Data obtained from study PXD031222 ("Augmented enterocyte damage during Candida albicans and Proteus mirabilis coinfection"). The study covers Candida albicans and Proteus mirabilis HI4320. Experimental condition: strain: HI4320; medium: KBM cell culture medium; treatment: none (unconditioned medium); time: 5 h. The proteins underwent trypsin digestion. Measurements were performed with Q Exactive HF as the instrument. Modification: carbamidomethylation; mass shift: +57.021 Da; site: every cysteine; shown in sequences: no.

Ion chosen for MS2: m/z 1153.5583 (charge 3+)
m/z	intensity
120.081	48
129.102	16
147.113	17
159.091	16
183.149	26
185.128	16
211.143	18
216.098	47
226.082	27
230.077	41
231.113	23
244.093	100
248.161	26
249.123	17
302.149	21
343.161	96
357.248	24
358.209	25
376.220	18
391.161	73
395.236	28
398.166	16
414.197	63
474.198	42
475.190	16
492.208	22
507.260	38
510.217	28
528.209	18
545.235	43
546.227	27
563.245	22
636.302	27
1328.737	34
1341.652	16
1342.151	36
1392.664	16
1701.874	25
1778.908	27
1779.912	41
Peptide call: NEFTAITPPAEDAPRPIASLWETWEEMQTK
Confidence: 0.90
PTMs: none; Chemical formula: C155H232N38O50S; Monoisotopic mass: 3457.6500 Da; Explained intensity: 62%; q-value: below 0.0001; Taxon: Proteus mirabilis; Order taken from the database: N1-E2, I6-T7, P8-E25
Peaks accounted for:
- b2, 244.093
- b3, 391.161
- F immonium, 120.081
- a2, 216.098
- b5-H2O, 545.235
- b4-H2O, 474.198
- y4, 507.260
- y23^2+i, 1342.151
- PPAED internal, 510.217
- b2-H2O, 226.082
- y5, 636.302
- y2, 248.161
- PI-CO internal, 183.149
- y3-H2O, 358.209
- FT-H2O internal, 231.113
- b4, 492.208
- b5, 563.245
- y3, 376.220
- PI internal, 211.143
- FT internal, 249.123
- y1, 147.113
- AI internal, 185.128
- y23^2, 1341.652
- W immonium, 159.091
- y1-H2O, 129.102